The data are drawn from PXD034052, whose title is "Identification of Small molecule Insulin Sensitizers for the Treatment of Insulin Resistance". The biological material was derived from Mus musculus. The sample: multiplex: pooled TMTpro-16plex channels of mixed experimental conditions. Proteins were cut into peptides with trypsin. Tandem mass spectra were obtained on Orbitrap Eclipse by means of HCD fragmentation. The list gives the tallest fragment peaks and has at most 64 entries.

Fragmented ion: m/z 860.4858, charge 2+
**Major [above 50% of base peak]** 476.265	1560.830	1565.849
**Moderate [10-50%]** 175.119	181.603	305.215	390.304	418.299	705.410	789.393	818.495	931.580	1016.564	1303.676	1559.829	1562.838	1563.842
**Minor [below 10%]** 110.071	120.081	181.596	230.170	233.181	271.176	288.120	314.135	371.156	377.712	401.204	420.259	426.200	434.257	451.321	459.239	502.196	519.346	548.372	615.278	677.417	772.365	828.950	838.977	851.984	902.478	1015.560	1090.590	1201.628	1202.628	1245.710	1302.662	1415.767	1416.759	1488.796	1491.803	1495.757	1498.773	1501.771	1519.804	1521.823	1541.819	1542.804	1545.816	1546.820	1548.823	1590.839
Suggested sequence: [TMTpro]-LTGELLPTDGMIR 99%
Modifications: a TMTpro tag on the N-terminus
Theoretical neutral mass: 1718.9561 Da
Precursor error: +0.5 ppm
Matched intensity: 40%
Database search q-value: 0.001
Protein match: ATP-binding cassette sub-family F member 2 (Abcf2, Q99LE6)
Position in protein: 448-460
Specificity: one end was not made by the enzyme
Residues the ladder does not order: G3-E4, P7-D9, G10-I12
Fragment ions: y1 175.119 | y2-17 271.176 | internal TGE 288.120 | cleaved tag 305.215 | internal PTD 314.135 | internal PTDG 371.156 | a1 390.304 | internal TGEL 401.204 | b1 418.299 | y4-17 459.239 | y4 476.265 | internal PTDGM 502.196 | b2 519.346 | a3 548.372 | internal PTDGMI 615.278 | a4 677.417 | b4 705.410 | y7-17 772.365 | y7 789.393 | b5 818.495 | y8 902.478 | b6 931.580 | y9 1015.560 | y11 1201.628 | y12 1302.662